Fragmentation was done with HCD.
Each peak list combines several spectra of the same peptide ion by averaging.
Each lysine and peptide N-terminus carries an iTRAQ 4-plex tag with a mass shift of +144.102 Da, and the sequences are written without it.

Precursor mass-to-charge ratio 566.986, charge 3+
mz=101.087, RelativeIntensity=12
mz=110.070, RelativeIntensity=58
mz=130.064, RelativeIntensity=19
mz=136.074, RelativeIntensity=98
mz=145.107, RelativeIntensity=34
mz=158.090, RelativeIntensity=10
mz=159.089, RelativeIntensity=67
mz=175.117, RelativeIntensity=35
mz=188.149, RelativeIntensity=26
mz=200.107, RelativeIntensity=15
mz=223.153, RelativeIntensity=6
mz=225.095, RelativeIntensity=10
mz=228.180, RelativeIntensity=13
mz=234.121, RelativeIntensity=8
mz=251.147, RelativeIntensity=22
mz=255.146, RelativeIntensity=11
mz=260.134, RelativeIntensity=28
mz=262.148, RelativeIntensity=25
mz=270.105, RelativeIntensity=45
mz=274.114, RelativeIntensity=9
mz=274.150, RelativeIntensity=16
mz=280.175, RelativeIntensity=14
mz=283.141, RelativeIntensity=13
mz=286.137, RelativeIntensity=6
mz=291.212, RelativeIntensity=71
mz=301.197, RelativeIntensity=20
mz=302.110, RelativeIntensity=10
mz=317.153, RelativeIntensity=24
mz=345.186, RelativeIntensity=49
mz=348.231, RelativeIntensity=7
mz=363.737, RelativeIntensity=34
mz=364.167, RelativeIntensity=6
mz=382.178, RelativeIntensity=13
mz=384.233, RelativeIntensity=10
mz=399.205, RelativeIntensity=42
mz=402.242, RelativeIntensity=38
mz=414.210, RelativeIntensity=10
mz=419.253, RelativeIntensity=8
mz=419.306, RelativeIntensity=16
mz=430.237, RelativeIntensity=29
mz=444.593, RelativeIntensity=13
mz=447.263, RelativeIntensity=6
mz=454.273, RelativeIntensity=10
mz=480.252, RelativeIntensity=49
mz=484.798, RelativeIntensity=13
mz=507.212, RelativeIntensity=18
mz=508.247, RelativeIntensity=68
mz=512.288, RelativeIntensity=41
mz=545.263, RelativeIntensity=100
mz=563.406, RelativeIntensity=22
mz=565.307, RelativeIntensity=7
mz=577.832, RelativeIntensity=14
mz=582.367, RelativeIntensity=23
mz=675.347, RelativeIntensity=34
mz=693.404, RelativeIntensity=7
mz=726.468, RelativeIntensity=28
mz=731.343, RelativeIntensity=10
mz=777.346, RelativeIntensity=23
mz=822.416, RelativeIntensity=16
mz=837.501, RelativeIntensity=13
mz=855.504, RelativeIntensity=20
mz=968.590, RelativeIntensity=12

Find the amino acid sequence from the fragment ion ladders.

Precursor: m/z 566.986; charge: 3+; neutral mass: 1697.936 Da.

y series read C-terminus first; origin at water plus a proton (19.018):
y1 291.212: +272.194 = K(+144.10)
y2 563.406: +272.194 = K(+144.10)
y3 726.468: +163.062 = Y
y4 855.504: +129.036 = E
y5 968.590: +113.086 = L/I
Remaining mass between the last y ion and MH+: 730.35 = an unassigned stretch

b series from the N-terminal end, starting value H+ (1.007):
b1 260.134: +259.127 = D with the terminal +144.10
b2 317.153: +57.019 = G
b3 430.237: +113.084 = L/I
b4 545.263: +115.026 = D
b5 731.343: +186.080 = W

The peptide matched here is DGIDWLEYKK; its mass is calculated as 1697.935 Da. These steps cannot tell L from I.

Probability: 99%
Annotated peaks: 545.263 = b4, 136.074 = immonium Y, 291.212 = y1, 159.089 = immonium W, 402.242 = a3, 145.107 = cleaved tag, 363.737 = y3 2+, 430.237 = b3, 726.468 = y3, 260.134 = b1, 317.153 = b2, 563.406 = y2, 855.504 = y4, 577.832 = y6 2+, 484.798 = y5 2+, 837.501 = y4-H2O, 968.590 = y5, 302.110 = DW internal, 731.343 = b5, 274.114 = DW-CO internal, 419.253 = y4-H2O 2+, 565.307 = EYK internal, 286.137 = GID internal